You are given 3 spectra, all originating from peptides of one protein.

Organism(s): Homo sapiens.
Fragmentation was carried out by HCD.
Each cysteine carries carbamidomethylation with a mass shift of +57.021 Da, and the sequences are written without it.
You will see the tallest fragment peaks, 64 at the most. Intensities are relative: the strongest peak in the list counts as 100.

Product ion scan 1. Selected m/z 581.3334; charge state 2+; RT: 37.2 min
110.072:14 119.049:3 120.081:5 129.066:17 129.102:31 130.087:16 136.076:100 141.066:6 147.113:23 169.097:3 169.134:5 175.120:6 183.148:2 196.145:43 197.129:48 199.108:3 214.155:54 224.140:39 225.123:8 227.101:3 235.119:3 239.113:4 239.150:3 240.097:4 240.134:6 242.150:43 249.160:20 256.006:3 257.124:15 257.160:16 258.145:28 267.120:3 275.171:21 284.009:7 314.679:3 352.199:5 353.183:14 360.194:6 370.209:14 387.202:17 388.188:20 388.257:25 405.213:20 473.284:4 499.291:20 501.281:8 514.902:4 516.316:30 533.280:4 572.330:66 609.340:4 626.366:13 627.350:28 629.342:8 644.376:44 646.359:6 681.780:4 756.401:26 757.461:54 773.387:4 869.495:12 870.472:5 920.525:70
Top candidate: QLYLQQLQK
Posterior probability: 99%
What each peak is: y1-H2O 129.102, y1-NH3 130.087, imm. Y 136.076, y1 147.113, a2 214.155, b2-H2O 224.140, b2-NH3 225.123, b2 242.150, int QQ 257.124, y2-H2O 257.160, y2-NH3 258.145, y2 275.171, int LQQ 370.209, b3-H2O 387.202, b3-NH3 388.188, y3 388.257, b3 405.213, y4-NH3 499.291, y4 516.316, precursor-H2O++ 572.330, y5-NH3 627.350, y5 644.376, b5 646.359, b6-H2O 756.401, y6 757.461, b7-H2O 869.495, b7-NH3 870.472, y7 920.525

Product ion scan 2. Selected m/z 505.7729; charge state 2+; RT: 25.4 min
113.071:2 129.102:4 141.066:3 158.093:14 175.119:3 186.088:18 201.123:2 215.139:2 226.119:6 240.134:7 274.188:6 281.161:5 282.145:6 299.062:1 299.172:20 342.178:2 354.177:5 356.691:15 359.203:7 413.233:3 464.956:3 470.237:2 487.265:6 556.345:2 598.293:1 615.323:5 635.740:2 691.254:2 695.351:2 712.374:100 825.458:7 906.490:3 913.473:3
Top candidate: NALPQQPSR
Posterior probability: 99%
What each peak is: a2 158.093, y1 175.119, b2 186.088, int PQ 226.119, b3-H2O 281.161, b3-NH3 282.145, b3 299.172, y3-NH3 342.178, int PQQ 354.177, y6++ 356.691, y3 359.203, y7++ 413.233, y4-NH3 470.237, y4 487.265, y5-NH3 598.293, y5 615.323, y6-NH3 695.351, y6 712.374, y7 825.458

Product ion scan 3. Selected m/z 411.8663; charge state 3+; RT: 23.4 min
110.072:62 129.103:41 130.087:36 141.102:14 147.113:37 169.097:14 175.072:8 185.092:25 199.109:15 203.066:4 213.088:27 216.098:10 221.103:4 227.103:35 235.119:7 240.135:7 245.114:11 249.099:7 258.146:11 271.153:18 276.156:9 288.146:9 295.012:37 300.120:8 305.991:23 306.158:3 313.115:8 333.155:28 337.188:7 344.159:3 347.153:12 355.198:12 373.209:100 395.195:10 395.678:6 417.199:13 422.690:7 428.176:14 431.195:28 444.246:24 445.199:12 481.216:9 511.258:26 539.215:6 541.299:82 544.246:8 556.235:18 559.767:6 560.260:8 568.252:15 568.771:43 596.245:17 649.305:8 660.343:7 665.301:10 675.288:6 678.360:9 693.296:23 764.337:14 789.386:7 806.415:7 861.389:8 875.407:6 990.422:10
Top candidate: PDSQQHPAPEK
Posterior probability: 99%
What each peak is: imm. H 110.072, y1-H2O 129.103, y1-NH3 130.087, int PA-CO 141.102, y1 147.113, int PA 169.097, int DS-CO 175.072, a2 185.092, int PE-CO 199.109, int DS 203.066, b2 213.088, int SQ 216.098, int PE 227.103, int HP 235.119, y2-H2O 258.146, y5++ 271.153, y2 276.156, b3 300.120, int HPA 306.158, int SQQ 344.159, b6++ 347.153, y3-H2O 355.198, y3 373.209, y7-NH3++ 395.195, b7++ 395.678, b4 428.176, b8++ 431.195, y4 444.246, int SQQH 481.216, y9++ 511.258, b5-NH3 539.215, y5 541.299, b10++ 544.246, b5 556.235, y10-H2O++ 559.767, y10-NH3++ 560.260, y10++ 568.771, y6-H2O 660.343, a6 665.301, b6-H2O 675.288, y6 678.360, b6 693.296, y7-NH3 789.386, y7 806.415, b8 861.389

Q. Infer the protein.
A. Bromodomain-containing protein 4 (BRD4, O60885).

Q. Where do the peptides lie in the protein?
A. PDSQQHPAPEK (336-346), NALPQQPSR (864-872), QLYLQQLQK (929-937).

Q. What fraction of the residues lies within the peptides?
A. 29 of the 1362 residues, or 2%.